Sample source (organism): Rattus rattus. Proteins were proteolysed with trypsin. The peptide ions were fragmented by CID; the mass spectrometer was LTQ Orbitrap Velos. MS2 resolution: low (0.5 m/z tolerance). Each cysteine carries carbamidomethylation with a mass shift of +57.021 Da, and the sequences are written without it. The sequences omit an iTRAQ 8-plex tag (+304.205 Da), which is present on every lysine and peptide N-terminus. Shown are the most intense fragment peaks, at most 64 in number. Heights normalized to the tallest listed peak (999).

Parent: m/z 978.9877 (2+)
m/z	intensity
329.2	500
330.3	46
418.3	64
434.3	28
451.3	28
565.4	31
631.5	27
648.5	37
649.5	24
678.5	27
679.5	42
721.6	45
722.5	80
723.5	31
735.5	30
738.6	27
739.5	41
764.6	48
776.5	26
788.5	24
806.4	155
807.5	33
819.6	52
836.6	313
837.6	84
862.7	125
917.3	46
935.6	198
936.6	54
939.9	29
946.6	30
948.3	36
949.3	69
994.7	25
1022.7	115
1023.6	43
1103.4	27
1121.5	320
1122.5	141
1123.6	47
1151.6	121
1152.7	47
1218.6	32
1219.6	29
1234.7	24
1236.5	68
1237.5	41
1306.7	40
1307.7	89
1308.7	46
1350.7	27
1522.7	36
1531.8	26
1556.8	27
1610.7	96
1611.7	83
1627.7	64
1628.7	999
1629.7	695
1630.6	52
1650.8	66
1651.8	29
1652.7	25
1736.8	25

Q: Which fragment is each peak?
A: y3 329.2 | y7 735.5 | y8 806.4 | y9 935.6 | y11 1121.5 | y12 1236.5 | b1 418.3 | b2 565.4 | b3 721.6 | b4 836.6 | b6 1022.7 | b7 1151.6 | b10 1350.7 | b12 1628.7 | y8-H2O 788.5 | y11-H2O 1103.4 | y12-H2O 1218.6 | y14-NH3 1522.7 | b4-NH3 819.6 | b12-H2O 1610.7 | a6 994.7 | y8 13C 807.5 | b4 13C 837.6 | y9 13C 936.6 | b6 13C 1023.6 | y11 13C 1122.5 | b7 13C 1152.7 | y12 13C 1237.5 | b12-H2O 13C 1611.7 | b12 13C 1629.7

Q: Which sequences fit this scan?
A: IFRDGEEAGAYDGPR
Probability: 99%

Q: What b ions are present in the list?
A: b1, b2, b3, b4, b6, b7, b10 and b12.